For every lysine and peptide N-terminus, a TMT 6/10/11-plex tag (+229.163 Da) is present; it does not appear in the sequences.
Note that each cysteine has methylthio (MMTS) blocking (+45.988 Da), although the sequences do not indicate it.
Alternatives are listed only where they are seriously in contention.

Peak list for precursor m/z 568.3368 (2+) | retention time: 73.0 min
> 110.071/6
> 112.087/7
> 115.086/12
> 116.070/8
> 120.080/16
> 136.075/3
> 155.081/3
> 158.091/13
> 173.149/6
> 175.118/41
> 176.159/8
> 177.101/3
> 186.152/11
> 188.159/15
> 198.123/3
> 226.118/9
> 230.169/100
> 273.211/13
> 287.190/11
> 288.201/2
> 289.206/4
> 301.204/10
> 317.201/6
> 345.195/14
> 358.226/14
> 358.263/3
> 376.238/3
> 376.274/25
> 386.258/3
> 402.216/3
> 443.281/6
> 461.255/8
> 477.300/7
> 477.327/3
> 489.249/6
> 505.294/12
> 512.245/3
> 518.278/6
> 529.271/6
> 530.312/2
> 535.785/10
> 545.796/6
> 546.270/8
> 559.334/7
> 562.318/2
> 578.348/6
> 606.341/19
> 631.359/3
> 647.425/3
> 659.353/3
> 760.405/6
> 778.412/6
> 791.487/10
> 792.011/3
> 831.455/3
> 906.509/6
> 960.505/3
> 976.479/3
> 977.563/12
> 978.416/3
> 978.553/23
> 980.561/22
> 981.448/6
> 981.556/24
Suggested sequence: DGSGITK
Match probability: 98%
Modified residues: only the fixed ones
Calculated monoisotopic mass: 1134.6650 Da
Error: -5.3 ppm
Share of listed intensity explained: 34%
Cleavages seen: 6 of 6
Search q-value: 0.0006
Source protein: DNA replication licensing factor MCM6 (Mcm6, Q62724)
Protein positions: 291-297
Taxon: Rattus norvegicus
Order not fixed by the main ion series: none
Fragment annotation: 230.169 is intact tag; 317.201 is a1; 345.195 is b1; 358.263 is y1-H2O; 376.274 is y1; 402.216 is b2; 461.255 is a3; 477.327 is y2; 489.249 is b3; 518.278 is a4; 546.270 is b4; 559.334 is precursor-H2O++; 631.359 is a5; 647.425 is y4; 659.353 is b5; 760.405 is b6; 791.487 is y6

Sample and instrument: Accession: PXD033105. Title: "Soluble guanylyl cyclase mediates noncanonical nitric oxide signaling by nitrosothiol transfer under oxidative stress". Species in the dataset: Mus musculus and Rattus norvegicus. Proteins were digested with trypsin. MS instrument: Q Exactive HF.